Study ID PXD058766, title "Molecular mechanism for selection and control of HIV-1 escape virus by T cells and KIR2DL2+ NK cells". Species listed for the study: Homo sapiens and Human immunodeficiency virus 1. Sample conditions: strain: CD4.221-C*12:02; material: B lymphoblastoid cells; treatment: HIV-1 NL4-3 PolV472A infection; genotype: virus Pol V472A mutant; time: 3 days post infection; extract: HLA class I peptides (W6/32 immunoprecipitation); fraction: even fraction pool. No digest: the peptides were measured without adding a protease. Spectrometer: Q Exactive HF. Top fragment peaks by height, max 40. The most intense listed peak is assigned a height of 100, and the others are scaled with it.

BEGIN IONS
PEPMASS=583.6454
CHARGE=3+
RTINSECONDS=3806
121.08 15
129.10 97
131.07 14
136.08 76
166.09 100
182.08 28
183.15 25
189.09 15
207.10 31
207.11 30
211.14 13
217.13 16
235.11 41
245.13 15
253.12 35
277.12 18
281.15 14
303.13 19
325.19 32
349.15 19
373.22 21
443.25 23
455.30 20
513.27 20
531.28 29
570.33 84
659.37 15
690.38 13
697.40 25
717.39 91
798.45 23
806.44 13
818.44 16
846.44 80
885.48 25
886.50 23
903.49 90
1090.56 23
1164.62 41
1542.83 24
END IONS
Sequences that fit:
- KVNIDFEPFKPINTS 99%
Chemical formula: C81H125N19O24
Monoisotopic mass: 1747.9145 Da
Explained intensity: 56%
Backbone bonds with an ion: 8 of 14
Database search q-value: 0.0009
Taxon: Homo sapiens
Observed mass: 1747.914 Da
Identified fragments: {"207.10": "y2", "531.28": "y5", "659.37": "y6", "806.44": "y7", "903.49": "y8", "455.30": "b4", "570.33": "b5", "717.39": "b6", "846.44": "b7", "1090.56": "b9", "1542.83": "b13", "189.09": "y2-H2O", "303.13": "y3-H2O", "513.27": "y5-H2O", "885.48": "y8-H2O", "443.25": "y8-H2O 2+", "211.14": "b2-NH3", "325.19": "b3-NH3", "818.44": "a7", "217.13": "int PF-CO", "245.13": "int PF", "277.12": "int FE", "373.22": "int PFK", "697.40": "int PFKPIN"}